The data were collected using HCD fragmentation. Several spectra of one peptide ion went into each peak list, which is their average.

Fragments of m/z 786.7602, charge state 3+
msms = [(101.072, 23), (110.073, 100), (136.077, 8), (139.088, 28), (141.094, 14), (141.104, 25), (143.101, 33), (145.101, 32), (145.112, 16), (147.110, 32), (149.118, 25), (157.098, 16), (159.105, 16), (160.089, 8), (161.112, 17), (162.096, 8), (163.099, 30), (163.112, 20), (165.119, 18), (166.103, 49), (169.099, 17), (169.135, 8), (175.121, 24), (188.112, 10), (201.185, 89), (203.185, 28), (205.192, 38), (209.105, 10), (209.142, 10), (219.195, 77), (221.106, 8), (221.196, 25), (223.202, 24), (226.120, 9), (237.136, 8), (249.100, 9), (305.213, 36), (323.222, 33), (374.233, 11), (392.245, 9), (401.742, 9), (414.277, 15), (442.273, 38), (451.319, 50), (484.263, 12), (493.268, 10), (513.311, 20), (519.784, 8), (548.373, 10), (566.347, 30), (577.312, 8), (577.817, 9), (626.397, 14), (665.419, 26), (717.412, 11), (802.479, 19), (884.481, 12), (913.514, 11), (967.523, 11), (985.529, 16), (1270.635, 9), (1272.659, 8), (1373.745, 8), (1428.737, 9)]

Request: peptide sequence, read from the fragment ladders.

Neutral mass 2357.259 Da (precursor m/z 786.7602, 3+).

Reading the y ions from the C-terminus, with water plus a proton (19.018) as the start:
y1 451.319: +432.301 = K(+304.21)
y2 566.347: +115.028 = D
y3 665.419: +99.072 = V
y4 802.479: +137.060 = H
y? 1373.745: +571.266 = a gap of unknown composition
Final y -> MH+: 984.52 = a gap of unknown composition

b ions in order from the N-terminus, measured from a proton (1.007):
b1 442.273: +441.266 = H with the terminal +304.21
b2 513.311: +71.038 = A
b3 626.397: +113.086 = L/I
b5 884.481: +258.084 = maybe E + E
b6 985.529: +101.048 = T
b? 1428.737: +443.208 = a gap of unknown composition

Between the cleavages of b 1428.737 and y 802.479, by the precursor mass: 128.06 = Q

The steps fix (+304.21)-HAL<gap 258.084>T<gap 443.208>QHVDK(+304.21), where a mass stands for residues that they leave open. Mass does not tell L from I, so L stands for either.

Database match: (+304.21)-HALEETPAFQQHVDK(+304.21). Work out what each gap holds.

EE accounts for the 258.084 gap (calc. 258.085).
PAFQ accounts for the 443.208 gap (calc. 443.217).
The whole peptide comes to 2357.259 Da, against 2357.259 measured.

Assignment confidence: high, 99%
Assignments:
451.319 y1 +K(+304.21)
566.347 y2 +D
665.419 y3 +V
802.479 y4 +H
401.742 y4++
1373.745 y9
442.273 b1 +(+304.21)-H
513.311 b2 +A
626.397 b3 +L
884.481 b5 +EE
985.529 b6 +T
493.268 b6++
577.312 b8++ +PA
1428.737 b10 +FQ
913.514 y5-NH3
967.523 b6-H2O
484.263 b6-H2O++
414.277 a1
101.072 imm Q
110.073 imm H
305.213 intact tag
577.817 b8++ isotope